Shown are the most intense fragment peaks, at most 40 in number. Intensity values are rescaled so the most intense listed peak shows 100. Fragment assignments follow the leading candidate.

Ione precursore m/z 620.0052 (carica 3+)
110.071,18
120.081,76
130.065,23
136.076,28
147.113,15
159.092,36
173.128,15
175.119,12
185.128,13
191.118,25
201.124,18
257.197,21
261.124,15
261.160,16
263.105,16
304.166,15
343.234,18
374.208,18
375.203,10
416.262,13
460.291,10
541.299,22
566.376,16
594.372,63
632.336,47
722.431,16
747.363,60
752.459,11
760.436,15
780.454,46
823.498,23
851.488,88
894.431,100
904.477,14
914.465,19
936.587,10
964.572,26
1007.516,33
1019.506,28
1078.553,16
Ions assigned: y1 +R 175.119 | y4 +AVA 416.262 | y6 +SE 632.336 | y7 +D 747.363 | y8 +F 894.431 | y9 +I 1007.516 | y10 +A 1078.553 | b6 594.372 | b7 +W 780.454 | b8 +A 851.488 | b9 +I 964.572 | a6 566.376 | a7 752.459 | a8 823.498 | internal AI 185.128 | internal IF 261.160 | internal FD 263.105 | imm F 120.081 | imm W 159.092
Assignment: RIGGPIWAIFDSEAVAR (confidence 0.99)
Chemical formula: C85H132N24O23; Theoretical neutral mass: 1856.9897 Da; Precursor mass error: +2.2 ppm; Share of listed intensity explained: 66%; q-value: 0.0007; Precursor neutral mass: 1856.994 Da

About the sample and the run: Proteins were subjected to digestion with trypsin. Note that the instrument was Orbitrap Exploris 480.